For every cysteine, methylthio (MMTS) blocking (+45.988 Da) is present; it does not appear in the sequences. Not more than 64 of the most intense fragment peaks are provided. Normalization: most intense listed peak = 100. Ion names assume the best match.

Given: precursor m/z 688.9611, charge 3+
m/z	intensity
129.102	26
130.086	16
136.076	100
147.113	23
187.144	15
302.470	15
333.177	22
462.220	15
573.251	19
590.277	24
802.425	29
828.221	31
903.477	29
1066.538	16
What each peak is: 129.102 = y1-H2O | 130.086 = y1-NH3 | 136.076 = Imm-Y | 147.113 = y1 | 333.177 = y3 | 462.220 = y4 | 573.251 = y5-NH3 | 590.277 = y5 | 802.425 = y7 | 828.221 = b7 | 903.477 = y8 | 1066.538 = y9
Hits:
1. TM[Oxidation]EGDCEVAYTIVQEGEK isolated at M+1 0.90
Mods: oxidation on M2 | Formula: C84H134N20O34S3 | Share of listed intensity explained: 92% | Bonds covered: 8 of 17 | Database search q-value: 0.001

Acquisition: Species listed for the study: Caenorhabditis elegans and Homo sapiens. The sample: material: whole worms; extract: anti-HA immunoprecipitate; method: Q Exactive HF, HCD. Enzyme: trypsin. Fragmentation by HCD.